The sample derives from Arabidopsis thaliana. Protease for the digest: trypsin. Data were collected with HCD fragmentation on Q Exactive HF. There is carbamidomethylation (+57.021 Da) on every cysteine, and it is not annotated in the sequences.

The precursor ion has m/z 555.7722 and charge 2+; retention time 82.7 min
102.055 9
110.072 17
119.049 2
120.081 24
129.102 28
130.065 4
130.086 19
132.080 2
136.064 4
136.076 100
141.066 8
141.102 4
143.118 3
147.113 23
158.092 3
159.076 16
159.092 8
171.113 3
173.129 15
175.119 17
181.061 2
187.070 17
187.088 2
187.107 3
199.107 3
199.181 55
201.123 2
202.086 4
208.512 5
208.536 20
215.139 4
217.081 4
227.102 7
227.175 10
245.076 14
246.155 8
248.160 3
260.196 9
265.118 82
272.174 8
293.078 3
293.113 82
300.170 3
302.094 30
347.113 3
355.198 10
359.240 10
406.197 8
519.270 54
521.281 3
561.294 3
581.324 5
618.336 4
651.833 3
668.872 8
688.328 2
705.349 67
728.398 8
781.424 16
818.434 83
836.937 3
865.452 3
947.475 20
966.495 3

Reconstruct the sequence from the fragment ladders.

Precursor m/z 555.7722, charge 2+, neutral mass 1109.530 Da.

y ladder, starting at 19.018 for water plus a proton, read from the C-terminus:
y1 175.119: +156.101 = R
y2 246.155: +71.036 = A
y3 359.240: +113.085 = L/I
y4 519.270: +160.030 = C(+57.02)
y5 705.349: +186.079 = W
y6 818.434: +113.085 = L/I
y7 947.475: +129.041 = E
From the final y ion to the whole peptide (MH+): 163.06 = Y

From the N-terminus, the b series, with one proton (1.007) as its origin:
b2 293.113: +292.106 = tentatively E + Y, order unknown
b3 406.197: +113.084 = L/I

The matching peptide is YELWCIAR; 1109.533 Da is its calculated mass. The steps do not tell L from I, so the letters chosen there are not shown by the ladders.

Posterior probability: 99%
Peak identities: immonium Y (136.076); y6 (818.434); a2 (265.118); b2 (293.113); y5 (705.349); y4 (519.270); y7 (947.475); y1 (175.119); y3 (359.240); immonium E (102.055); immonium W (159.092); y2 (246.155); b3 (406.197); internal-LW-28 (272.174); internal-LW (300.170); y1-17 (158.092); y5-17 (688.328)